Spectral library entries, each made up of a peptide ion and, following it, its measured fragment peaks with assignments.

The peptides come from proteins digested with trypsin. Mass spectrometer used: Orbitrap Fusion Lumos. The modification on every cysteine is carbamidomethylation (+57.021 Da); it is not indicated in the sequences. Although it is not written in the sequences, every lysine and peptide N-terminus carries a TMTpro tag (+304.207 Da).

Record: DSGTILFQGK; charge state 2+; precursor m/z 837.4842
226.822 ... 32.32
230.169 ... 4.20
232.177 ... 12.50
233.179 ... 12.62
305.214 ... 13.43 = cleaved tag
376.251 ... 3.76
388.289 ... 4.13
420.241 ... 36.40 = b1
451.319 ... 24.10 = y1
475.319 ... 2.81
507.273 ... 8.33 = b2
508.341 ... 42.91 = y2
564.295 ... 8.10 = b3
574.392 ... 2.33
618.388 ... 2.43 = y3-H2O
619.374 ... 8.73 = y3-NH3
623.331 ... 3.53
636.399 ... 32.99 = y3
637.346 ... 7.50 = a4
647.327 ... 6.65 = b4-H2O
649.353 ... 2.51
665.341 ... 33.81 = b4
689.414 ... 4.10
734.399 ... 3.84
736.415 ... 4.52
750.431 ... 15.31 = a5
760.414 ... 11.17 = b5-H2O
778.425 ... 49.76 = b5
783.467 ... 43.34 = y4
795.469 ... 4.18
817.473 ... 5.25
828.482 ... 14.01 = p-H2O²⁺
863.513 ... 6.68 = a6
891.509 ... 55.54 = b6
896.551 ... 32.26 = y5
1004.560 ... 2.71
1009.633 ... 5.75 = y6
1010.578 ... 6.65 = a7
1020.567 ... 3.19 = b7-H2O
1038.578 ... 33.93 = b7
1055.606 ... 5.06
1094.596 ... 4.65
1104.631 ... 2.96
1110.677 ... 2.47 = y7
1138.640 ... 2.73 = a8
1166.637 ... 22.53 = b8
1167.697 ... 2.97 = y8
1209.620 ... 2.29
1223.657 ... 7.51 = b9
1241.675 ... 4.33
1254.733 ... 19.49 = y9
1353.707 ... 3.24
1369.766 ... 5.98
1424.785 ... 2.88
1441.805 ... 7.47
1442.790 ... 5.59
1494.819 ... 3.39
1495.818 ... 14.02
1511.840 ... 3.12
1512.832 ... 43.85
1513.832 ... 100.00
1517.845 ... 20.74
1542.826 ... 2.75
1543.850 ... 2.53
Assignment confidence: 0.90

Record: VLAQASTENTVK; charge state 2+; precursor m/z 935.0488
226.388 ... 5.08
226.817 ... 66.65
226.832 ... 19.18
232.177 ... 9.63
233.180 ... 14.64
305.214 ... 20.12 = cleaved tag
317.200 ... 4.72
318.690 ... 4.49
376.288 ... 36.69 = a1
388.286 ... 6.72
403.283 ... 7.00
404.283 ... 100.00 = b1
451.319 ... 82.13 = y1
451.410 ... 4.43
517.367 ... 59.47 = b2
550.389 ... 27.83 = y2
588.403 ... 53.25 = b3
605.429 ... 6.18
646.001 ... 4.48
651.371 ... 6.11
651.434 ... 28.26 = y3
688.467 ... 8.60 = a4
716.461 ... 34.34 = b4
765.479 ... 30.29 = y4
782.955 ... 4.82
787.499 ... 39.96 = b5
818.962 ... 5.51
864.594 ... 5.86
874.531 ... 14.28 = b6
894.521 ... 14.32 = y5
926.046 ... 18.72 = p-H2O²⁺
926.540 ... 28.95 = p-NH3²⁺
957.563 ... 7.69 = b7-H2O
975.579 ... 8.12 = b7
995.569 ... 19.30 = y6
1082.598 ... 29.33 = y7
1104.623 ... 14.49 = b8
1153.637 ... 25.37 = y8
1155.966 ... 5.99
1218.665 ... 18.30 = b9
1275.709 ... 5.86
1281.695 ... 19.55 = y9
1310.956 ... 5.97
1319.716 ... 12.71 = b10
1352.728 ... 23.12 = y10
1400.764 ... 8.23 = b11-H2O
1418.783 ... 11.64 = b11
1465.806 ... 27.08 = y11
1636.946 ... 7.70
1690.934 ... 12.02
1707.954 ... 64.56
1708.676 ... 6.09
1708.958 ... 82.19
1712.964 ... 19.24
Assignment confidence: 0.99

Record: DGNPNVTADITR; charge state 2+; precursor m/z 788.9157
175.119 ... 8.37 = y1
212.103 ... 2.40
226.813 ... 7.05
226.828 ... 13.90
232.177 ... 3.29
233.180 ... 4.78
259.140 ... 5.35 = y2-NH3
276.167 ... 2.64 = y2
305.215 ... 3.50 = cleaved tag
389.250 ... 30.81 = y3
401.704 ... 2.61
402.205 ... 2.71
420.241 ... 20.96 = b1
451.236 ... 1.88
451.741 ... 2.46
477.059 ... 1.96
477.262 ... 4.85 = b2
487.249 ... 2.28 = y4-NH3
492.759 ... 2.20
504.277 ... 1.82 = y4
563.312 ... 2.90 = a3
564.315 ... 3.28
576.319 ... 3.35
586.294 ... 1.88
591.305 ... 21.16 = b3
598.282 ... 3.40 = internal-PNVTAD
676.362 ... 3.35 = y6
680.343 ... 2.27
745.404 ... 2.16
767.406 ... 4.04
775.438 ... 2.32
780.410 ... 5.77
780.904 ... 10.53
802.400 ... 5.94 = b5
890.477 ... 3.15
901.465 ... 4.21 = b6
902.476 ... 4.36
986.523 ... 9.93 = y9
987.526 ... 18.42
1002.516 ... 2.41 = b7
1028.454 ... 1.90
1084.545 ... 2.95
1101.572 ... 2.75
1114.565 ... 2.47
1141.565 ... 1.86
1157.590 ... 16.78 = y11
1158.592 ... 47.01
1188.579 ... 4.98 = b9
1189.588 ... 10.92
1273.631 ... 4.13
1345.656 ... 7.68
1348.656 ... 1.90
1372.677 ... 3.12
1373.672 ... 3.61
1398.678 ... 5.63
1399.667 ... 12.54
1400.665 ... 13.09
1415.682 ... 8.60
1416.691 ... 64.65
1417.689 ... 100.00
1420.708 ... 5.09
1421.698 ... 21.96
1445.697 ... 5.01
1446.684 ... 5.37
Assignment confidence: 0.99

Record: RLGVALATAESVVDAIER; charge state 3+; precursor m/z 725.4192
111.579 ... 4.13
140.198 ... 3.80
175.118 ... 13.70 = y1
198.531 ... 4.46
208.434 ... 3.72
226.821 ... 100.00
244.593 ... 3.85
250.333 ... 4.97
269.112 ... 9.39
292.980 ... 3.67
327.405 ... 4.34
401.268 ... 5.99 = b5²⁺
443.810 ... 5.32
457.806 ... 5.09 = b6²⁺
488.279 ... 23.67 = y4
493.327 ... 8.36 = b7²⁺
534.843 ... 4.32 = b8-H2O²⁺
543.848 ... 12.99 = b8²⁺
570.865 ... 5.43 = b9-NH3²⁺
579.369 ... 6.84 = b9²⁺
603.308 ... 6.87 = y5
643.889 ... 13.51 = b10²⁺
678.397 ... 5.95 = b11-H2O²⁺
687.404 ... 17.21 = b11²⁺
702.374 ... 14.67 = y6
719.413 ... 5.58 = p-H2O³⁺
719.747 ... 13.09 = p-NH3³⁺
727.934 ... 6.53 = b12-H2O²⁺
736.941 ... 12.37 = b12²⁺
784.497 ... 5.58 = b5-NH3
801.437 ... 7.44 = y7
843.991 ... 12.24 = b14²⁺
888.477 ... 18.26 = y8
998.556 ... 4.18
999.051 ... 6.18
1007.062 ... 6.35
1007.555 ... 33.41
1008.058 ... 56.64
1017.521 ... 7.75 = y9
1022.054 ... 9.57
1088.555 ... 12.19 = y10
1156.135 ... 5.30
1189.599 ... 5.37 = y11
1261.648 ... 5.20
1643.265 ... 5.11
1764.051 ... 5.65
2231.480 ... 4.45
Assignment confidence: 0.99

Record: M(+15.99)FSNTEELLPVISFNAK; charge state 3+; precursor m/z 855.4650
120.081 ... 5.26 = immonium F
169.133 ... 29.20 = internal-PV-CO
197.128 ... 43.85 = internal-PV
213.087 ... 4.14 = internal-TE-H2O
226.817 ... 22.85
226.833 ... 5.55
231.097 ... 8.38 = internal-TE
232.177 ... 5.59
241.082 ... 4.16 = internal-EE-H2O
259.091 ... 14.67 = internal-EE
305.214 ... 10.30 = cleaved tag
310.211 ... 24.12 = internal-LPV
343.678 ... 4.75
360.139 ... 15.44 = internal-TEE
372.175 ... 4.09 = internal-EEL
379.233 ... 13.84
388.287 ... 8.03
391.694 ... 6.12
397.244 ... 11.25 = internal-PVIS
442.217 ... 60.84
451.223 ... 67.53
451.318 ... 69.38 = y1
452.251 ... 15.77 = b1
492.742 ... 7.40
493.236 ... 7.97
498.229 ... 6.12
506.738 ... 59.72
515.743 ... 25.10
522.355 ... 55.42 = y2
571.260 ... 37.70
571.756 ... 44.38
580.265 ... 37.43
599.316 ... 22.20 = b2
619.372 ... 7.87 = y3-NH3
628.301 ... 6.02
636.398 ... 70.46 = y3
636.806 ... 10.69
658.351 ... 6.59 = a3
686.348 ... 23.29 = b3
729.392 ... 4.17
736.393 ... 7.35 = b4-CH4SO
783.465 ... 46.61 = y4
800.390 ... 41.31 = b4
837.439 ... 5.10 = b5-CH4SO
852.487 ... 4.60 = y5-H2O
853.473 ... 10.30 = y5-NH3
870.497 ... 83.50 = y5
874.527 ... 5.98
883.426 ... 8.16 = b5-H2O
901.437 ... 27.54 = b5
966.478 ... 4.85 = b6-CH4SO
983.582 ... 30.96 = y6
987.611 ... 6.57
1030.479 ... 25.15 = b6
1082.650 ... 4.57 = y7
1095.524 ... 23.29 = b7-CH4SO
1159.522 ... 100.00 = b7
1162.679 ... 10.77 = y8-NH3
1179.702 ... 74.61 = y8
1208.608 ... 23.11 = b8-CH4SO
1244.614 ... 5.25 = a8
1272.606 ... 48.51 = b8
1321.689 ... 15.28 = b9-CH4SO
1385.689 ... 32.86 = b9
Assignment confidence: 0.99

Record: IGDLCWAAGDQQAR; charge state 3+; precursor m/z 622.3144
159.091 ... 76.03 = immonium W
175.119 ... 10.20 = y1
226.810 ... 2.06
226.825 ... 13.88
227.102 ... 2.66
230.128 ... 3.16 = internal-WA-CO
240.098 ... 2.12
244.093 ... 3.24 = internal-DQ
246.156 ... 3.01 = y2
256.107 ... 2.37
258.124 ... 3.71 = internal-WA
301.113 ... 2.81 = internal-GDQ
305.214 ... 3.27 = cleaved tag
319.122 ... 5.33 = internal-CW-CO
347.117 ... 3.64 = internal-CW
352.218 ... 4.72
371.214 ... 7.68
372.151 ... 2.98 = internal-DQQ
374.214 ... 4.83 = y3
386.730 ... 5.80
390.303 ... 3.85 = a1
418.155 ... 2.29 = internal-CWA
418.298 ... 18.38 = b1
434.257 ... 2.56
438.747 ... 7.40
451.319 ... 8.95
452.746 ... 3.61
475.320 ... 5.71 = b2
479.767 ... 7.49
484.261 ... 2.45 = y4-H2O
485.244 ... 6.07 = y4-NH3
500.208 ... 2.67
502.272 ... 36.33 = y4
564.405 ... 2.60
565.793 ... 2.08
571.247 ... 1.86
571.316 ... 4.66
589.344 ... 4.49
590.346 ... 100.00 = b3
617.298 ... 11.44 = y5
618.379 ... 7.22
657.295 ... 2.64 = y6-NH3
661.459 ... 6.71
674.320 ... 67.19 = y6
675.434 ... 6.83 = a4
684.399 ... 2.52
703.429 ... 63.72 = b4
728.333 ... 2.99 = y7-NH3
731.463 ... 3.98
741.421 ... 2.80
745.357 ... 82.67 = y7
771.451 ... 2.86
772.451 ... 38.92
802.499 ... 2.29
816.394 ... 61.62 = y8
835.466 ... 17.37 = a5
862.458 ... 3.14
863.460 ... 76.90 = b5
876.485 ... 2.28
904.487 ... 3.36
920.484 ... 3.76
963.522 ... 2.56
991.517 ... 8.28
1002.472 ... 25.46 = y9
Assignment confidence: 0.99